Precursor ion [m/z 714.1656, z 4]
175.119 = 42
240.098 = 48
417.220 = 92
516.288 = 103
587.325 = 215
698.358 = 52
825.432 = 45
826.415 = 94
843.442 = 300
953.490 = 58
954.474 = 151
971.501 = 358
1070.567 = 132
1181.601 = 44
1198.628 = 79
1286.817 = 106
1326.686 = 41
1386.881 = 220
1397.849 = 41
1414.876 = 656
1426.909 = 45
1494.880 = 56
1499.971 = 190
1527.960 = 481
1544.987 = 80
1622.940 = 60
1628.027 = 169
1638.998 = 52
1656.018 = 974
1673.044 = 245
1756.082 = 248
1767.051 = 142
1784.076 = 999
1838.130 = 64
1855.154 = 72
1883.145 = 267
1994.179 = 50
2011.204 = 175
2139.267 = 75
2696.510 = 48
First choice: [+304.2071]-K[+304.2071]RPAPQQIQQVQQQAVQNR [firm]
Chemical formula: C110[13C]14H211N37[15N]4O35
Calculated monoisotopic mass: 2852.6342 Da
Matched intensity: 90%
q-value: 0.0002
Protein: SWI/SNF related, matrix associated, actin dependent regulator of chromatin, subfamily d, member 1 (Smarcd1, D3ZBS9)
Protein positions: 176-194
Organism: Rattus norvegicus
Precursor neutral mass: 2852.633 Da
Ions assigned: y1 175.119; y3 417.220; y4 516.288; y5 587.325; y6-NH3 698.358; y7-NH3 826.415; y7 843.442; y8-NH3 954.474; y8 971.501; y9 1070.567; y10-NH3 1181.601; y10 1198.628; b6 1286.817; y11 1326.686; a7 1386.881; b7-NH3 1397.849; b7 1414.876; a8 1499.971; b8 1527.960; a9 1628.027; b9-NH3 1638.998; b9 1656.018; a10 1756.082; b10-NH3 1767.051; b10 1784.076; a11 1855.154; b11 1883.145; b12-NH3 1994.179; b12 2011.204; b13 2139.267

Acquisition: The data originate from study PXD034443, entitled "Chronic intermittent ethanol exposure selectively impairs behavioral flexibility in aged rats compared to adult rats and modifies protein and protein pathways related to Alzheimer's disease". Species sampled: Rattus norvegicus. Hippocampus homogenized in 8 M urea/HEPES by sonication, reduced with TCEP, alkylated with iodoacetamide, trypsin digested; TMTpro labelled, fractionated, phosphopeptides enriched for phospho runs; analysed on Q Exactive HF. Proteins were proteolysed with trypsin. The instrument used was Q Exactive HF.